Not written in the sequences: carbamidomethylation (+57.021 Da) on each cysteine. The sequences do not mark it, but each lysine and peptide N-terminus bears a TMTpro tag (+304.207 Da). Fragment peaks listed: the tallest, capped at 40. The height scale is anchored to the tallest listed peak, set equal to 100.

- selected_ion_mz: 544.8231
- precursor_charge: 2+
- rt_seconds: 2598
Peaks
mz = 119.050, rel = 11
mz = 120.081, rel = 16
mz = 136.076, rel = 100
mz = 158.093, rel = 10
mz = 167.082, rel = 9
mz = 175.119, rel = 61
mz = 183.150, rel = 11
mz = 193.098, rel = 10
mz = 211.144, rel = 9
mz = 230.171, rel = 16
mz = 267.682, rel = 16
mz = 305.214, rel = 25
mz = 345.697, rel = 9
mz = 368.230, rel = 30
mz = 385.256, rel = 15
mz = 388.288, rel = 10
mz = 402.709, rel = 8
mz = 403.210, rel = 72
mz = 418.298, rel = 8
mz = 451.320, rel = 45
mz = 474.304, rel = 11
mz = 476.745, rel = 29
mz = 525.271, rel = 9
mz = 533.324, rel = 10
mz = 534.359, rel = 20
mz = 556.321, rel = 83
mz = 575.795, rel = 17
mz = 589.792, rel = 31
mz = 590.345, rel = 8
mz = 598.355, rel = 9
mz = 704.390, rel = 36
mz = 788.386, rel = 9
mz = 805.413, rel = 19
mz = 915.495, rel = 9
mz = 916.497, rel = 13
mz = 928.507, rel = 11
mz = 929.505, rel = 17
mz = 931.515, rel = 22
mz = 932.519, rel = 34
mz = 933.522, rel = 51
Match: LDGNPLR
How sure: almost certain
Molecular formula: C41[13C]7H82N12[15N]2O14
Theoretical neutral mass: 1087.6310 Da
Precursor mass error: +0.6 ppm
Share of listed intensity explained: 30%
Measured neutral mass: 1087.632 Da
Order not fixed by the main ion series: P5-L6
Peak labels: y1-NH3 (158.093), y1 (175.119), whole tag (305.214), y3-NH3 (368.230), y3 (385.256), b1 (418.298), b2 (533.324), y5 (556.321), b3 (590.345), b4 (704.390)

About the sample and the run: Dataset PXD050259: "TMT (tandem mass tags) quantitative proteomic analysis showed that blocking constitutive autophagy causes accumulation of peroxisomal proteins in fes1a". Species sampled: Arabidopsis thaliana. Recorded for this sample: material: seedlings; medium: MS solid medium. The digestion used trypsin. Measured on Q Exactive HF (HCD).